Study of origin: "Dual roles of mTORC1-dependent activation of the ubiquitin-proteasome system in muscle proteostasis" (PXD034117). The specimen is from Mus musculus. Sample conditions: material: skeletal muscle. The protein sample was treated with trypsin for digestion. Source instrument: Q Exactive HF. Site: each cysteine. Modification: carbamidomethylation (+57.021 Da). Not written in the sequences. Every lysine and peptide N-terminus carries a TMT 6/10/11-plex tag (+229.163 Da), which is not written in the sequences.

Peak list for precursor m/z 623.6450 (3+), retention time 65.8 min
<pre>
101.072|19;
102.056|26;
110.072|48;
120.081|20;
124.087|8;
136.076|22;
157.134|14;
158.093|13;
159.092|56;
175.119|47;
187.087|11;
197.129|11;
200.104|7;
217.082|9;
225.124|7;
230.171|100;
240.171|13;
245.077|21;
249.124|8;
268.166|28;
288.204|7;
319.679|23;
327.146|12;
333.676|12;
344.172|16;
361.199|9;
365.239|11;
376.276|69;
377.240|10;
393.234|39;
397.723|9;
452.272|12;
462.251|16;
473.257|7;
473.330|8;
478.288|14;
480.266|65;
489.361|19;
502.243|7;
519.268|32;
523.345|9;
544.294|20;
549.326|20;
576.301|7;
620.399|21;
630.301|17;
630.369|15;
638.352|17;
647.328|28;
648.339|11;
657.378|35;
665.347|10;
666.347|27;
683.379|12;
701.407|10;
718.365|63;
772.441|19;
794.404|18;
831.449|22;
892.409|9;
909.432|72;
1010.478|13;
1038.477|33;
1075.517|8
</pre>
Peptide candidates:
1. YSWQDEIAQGTWR | almost certain, 99%
Elemental formula: C82[13C]4H122N21[15N]O25 | Calculated monoisotopic mass: 1867.9056 Da | Error: +4.0 ppm | Matched intensity: 62% | Cleavages seen: 12 of 12 | Protein: Synemin (Synm, Q70IV5) | Residues: 864-876 | Organism: Mus musculus
Fragment annotation:
  101.072 immonium Q
  102.056 immonium E
  136.076 immonium Y
  158.093 y1-NH3
  159.092 immonium W
  175.119 y1
  200.104 internal AQ
  217.082 internal DE-CO
  230.171 tag ion
  245.077 internal DE
  344.172 y2-NH3
  361.199 y2
  365.239 a1
  393.234 b1
  452.272 a2
  462.251 y3
  480.266 b2
  502.243 y4-NH3
  519.268 y4
  630.301 y5-NH3
  638.352 a3
  647.328 y5
  648.339 b3-H2O
  666.347 b3
  718.365 y6
  794.404 b4
  831.449 y7
  892.409 b5-NH3
  909.432 b5
  1010.478 a6
  1038.477 b6
  1075.517 y9